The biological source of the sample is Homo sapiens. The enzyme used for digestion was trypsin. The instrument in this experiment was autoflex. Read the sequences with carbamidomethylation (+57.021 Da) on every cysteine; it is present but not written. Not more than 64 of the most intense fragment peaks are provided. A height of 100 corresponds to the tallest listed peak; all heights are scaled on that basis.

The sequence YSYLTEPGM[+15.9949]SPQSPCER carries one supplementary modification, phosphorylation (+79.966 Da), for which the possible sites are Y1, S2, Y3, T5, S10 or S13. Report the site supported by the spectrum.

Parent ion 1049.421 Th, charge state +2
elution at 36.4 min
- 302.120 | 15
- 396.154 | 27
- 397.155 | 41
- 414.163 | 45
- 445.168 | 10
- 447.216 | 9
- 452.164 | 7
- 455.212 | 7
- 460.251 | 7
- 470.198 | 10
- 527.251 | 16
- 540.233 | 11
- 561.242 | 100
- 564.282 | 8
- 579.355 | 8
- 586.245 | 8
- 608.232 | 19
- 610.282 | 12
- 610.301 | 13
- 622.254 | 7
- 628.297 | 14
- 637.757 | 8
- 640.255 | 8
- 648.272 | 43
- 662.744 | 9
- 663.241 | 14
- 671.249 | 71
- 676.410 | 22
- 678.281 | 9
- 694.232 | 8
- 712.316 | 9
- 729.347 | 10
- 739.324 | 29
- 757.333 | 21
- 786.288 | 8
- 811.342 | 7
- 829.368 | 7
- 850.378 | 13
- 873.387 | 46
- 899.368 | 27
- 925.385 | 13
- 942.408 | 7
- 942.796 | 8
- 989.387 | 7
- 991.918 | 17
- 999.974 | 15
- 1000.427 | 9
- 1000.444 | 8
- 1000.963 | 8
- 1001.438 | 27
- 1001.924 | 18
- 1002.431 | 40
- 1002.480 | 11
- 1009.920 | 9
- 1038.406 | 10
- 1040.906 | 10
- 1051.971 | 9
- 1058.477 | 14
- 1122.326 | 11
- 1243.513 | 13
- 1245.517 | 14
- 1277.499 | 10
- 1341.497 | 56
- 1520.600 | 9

YSYLTEPGM[+15.9949]S[+79.9663]PQSPCER, modified at S10. Judged by y(5)+ at 648.272 and y(7)+ at 873.387, the fit is to S10 and not to S13. The ions y(11)++ at 671.249, b(6)+ at 757.333 and y(11)+ at 1341.497 fit S10 and not T5. The ion evidence from b(3)+ at 414.163, y(11)++ at 671.249 and y(11)+ at 1341.497 matches a modified S10 and not a modification on Y3.

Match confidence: very high, 99%
Fragment ions: 561.242 [y(4)+] | 648.272 [y(5)+] | 873.387 [y(7)+] | 1341.497 [y(11)+] | 671.249 [y(11)++] | 786.288 [y(13)++] | 414.163 [b(3)+] | 527.251 [b(4)+] | 628.297 [b(5)+] | 757.333 [b(6)+] | 942.408 [y(8)-H3PO4+] | 1243.513 [y(11)-H3PO4+] | 1277.499 [y(11)-CH4SO+] | 622.254 [y(11)-H3PO4++] | 662.744 [y(11)-NH3++] | 396.154 [b(3)-H2O+] | 610.282 [b(5)-H2O+] | 739.324 [b(6)-H2O+] | 729.347 [a(6)+] | 1000.427 [parent-H3PO4++] | 1040.906 [parent-NH3++] | 663.241 [y(11)-NH3++ M+1]